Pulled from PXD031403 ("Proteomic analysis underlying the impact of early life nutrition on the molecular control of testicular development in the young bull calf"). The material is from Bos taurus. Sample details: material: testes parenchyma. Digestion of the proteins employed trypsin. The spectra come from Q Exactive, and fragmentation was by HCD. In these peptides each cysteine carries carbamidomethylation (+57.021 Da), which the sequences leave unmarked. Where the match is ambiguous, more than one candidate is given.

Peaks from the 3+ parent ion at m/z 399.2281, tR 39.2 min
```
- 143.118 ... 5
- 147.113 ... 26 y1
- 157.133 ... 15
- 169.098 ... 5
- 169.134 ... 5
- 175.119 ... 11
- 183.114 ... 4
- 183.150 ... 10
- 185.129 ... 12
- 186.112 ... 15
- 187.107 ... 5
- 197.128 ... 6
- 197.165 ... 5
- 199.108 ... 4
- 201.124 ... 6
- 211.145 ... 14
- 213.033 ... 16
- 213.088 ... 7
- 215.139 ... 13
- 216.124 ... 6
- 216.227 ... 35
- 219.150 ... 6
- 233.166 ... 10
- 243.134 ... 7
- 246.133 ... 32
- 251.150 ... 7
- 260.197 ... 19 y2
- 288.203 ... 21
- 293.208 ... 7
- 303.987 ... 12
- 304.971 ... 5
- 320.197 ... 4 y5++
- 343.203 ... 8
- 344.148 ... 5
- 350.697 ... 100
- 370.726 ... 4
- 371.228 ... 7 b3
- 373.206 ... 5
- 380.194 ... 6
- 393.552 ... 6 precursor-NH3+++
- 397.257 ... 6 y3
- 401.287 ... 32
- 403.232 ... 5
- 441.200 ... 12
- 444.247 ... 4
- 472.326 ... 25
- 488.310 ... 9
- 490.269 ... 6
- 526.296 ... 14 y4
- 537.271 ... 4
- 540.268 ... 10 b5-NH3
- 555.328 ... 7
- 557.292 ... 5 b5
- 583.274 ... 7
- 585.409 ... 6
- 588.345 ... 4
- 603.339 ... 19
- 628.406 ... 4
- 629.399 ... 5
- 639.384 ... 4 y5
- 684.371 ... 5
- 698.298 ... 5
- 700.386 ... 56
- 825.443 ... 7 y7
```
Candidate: KIEADLEHLK
Probability correct: 0.90
Elemental formula: C53H90N14O17; Monoisotopic mass: 1194.6608 Da; Error: +1.4 ppm; Observed mass: 1194.662 Da